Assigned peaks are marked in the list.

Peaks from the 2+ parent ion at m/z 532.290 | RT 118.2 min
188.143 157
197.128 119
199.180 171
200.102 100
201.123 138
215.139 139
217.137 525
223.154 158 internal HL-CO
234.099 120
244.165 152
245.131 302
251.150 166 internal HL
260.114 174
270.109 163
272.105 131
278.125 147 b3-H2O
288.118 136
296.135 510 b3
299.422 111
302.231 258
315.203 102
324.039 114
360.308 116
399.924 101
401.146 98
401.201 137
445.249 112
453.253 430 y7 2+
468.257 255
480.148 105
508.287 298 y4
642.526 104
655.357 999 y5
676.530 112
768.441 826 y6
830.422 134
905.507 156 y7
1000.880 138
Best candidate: GTHLFGYLR, almost certain
Chemical formula: C50H74N14O12; Calculated monoisotopic mass: 1062.5611 Da; Cleavages seen: 4 of 8; Stretches of unproven order: G1-T2, G6-R9

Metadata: The sample analysed here came from Chlorobaculum tepidum TLS. Recorded for this sample: material: whole cell lysate; time: 40 hours post incubation. The proteins underwent trypsin digestion. Spectra were acquired by HCD fragmentation.